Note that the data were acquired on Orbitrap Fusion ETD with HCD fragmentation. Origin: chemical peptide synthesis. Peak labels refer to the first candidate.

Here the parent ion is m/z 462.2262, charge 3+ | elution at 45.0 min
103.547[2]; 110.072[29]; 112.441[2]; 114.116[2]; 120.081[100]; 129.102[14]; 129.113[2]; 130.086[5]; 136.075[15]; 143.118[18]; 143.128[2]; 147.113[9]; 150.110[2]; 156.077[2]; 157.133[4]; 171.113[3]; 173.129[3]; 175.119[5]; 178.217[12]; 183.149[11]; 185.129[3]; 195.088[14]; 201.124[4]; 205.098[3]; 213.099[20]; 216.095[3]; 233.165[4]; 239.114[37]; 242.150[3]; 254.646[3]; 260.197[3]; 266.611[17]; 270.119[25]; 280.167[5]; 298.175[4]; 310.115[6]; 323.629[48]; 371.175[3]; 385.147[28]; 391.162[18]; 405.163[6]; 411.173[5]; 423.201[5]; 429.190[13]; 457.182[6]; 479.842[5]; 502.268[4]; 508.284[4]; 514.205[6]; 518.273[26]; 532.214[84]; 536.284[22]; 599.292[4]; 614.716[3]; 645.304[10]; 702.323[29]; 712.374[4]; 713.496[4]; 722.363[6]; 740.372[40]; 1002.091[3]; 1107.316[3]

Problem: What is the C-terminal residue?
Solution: Glycine [G].

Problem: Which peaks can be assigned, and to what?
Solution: 213.099 = y2 +HG, 270.119 = y3 +G, 385.147 = y4 +D, 532.214 = y5 +F, 266.611 = y5 2+, 645.304 = y6 +I, 702.323 = y7 +G, 239.114 = b2 +TH, 423.201 = b4 +PS, 536.284 = b5 +I, 740.372 = b7 +FG, 195.088 = y2-H2O, 514.205 = y5-H2O, 518.273 = b5-H2O, 722.363 = b7-H2O, 508.284 = a5, 712.374 = a7, 143.118 = int GI-CO, 171.113 = int GI, 173.129 = int SI-CO, 201.124 = int SI, 205.098 = int FG, 280.167 = int PSI-H2O, 298.175 = int PSI, 310.115 = int DGH, 457.182 = int FDGH, 502.268 = int PSIFG, 110.072 = immonium H, 120.081 = immonium F

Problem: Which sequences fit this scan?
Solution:
1. THPSIFGIFDGHG: secure, 99%

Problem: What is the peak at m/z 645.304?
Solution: It is y6 at m/z 645.304: the last 6 residues (IFDGHG), charge 1+.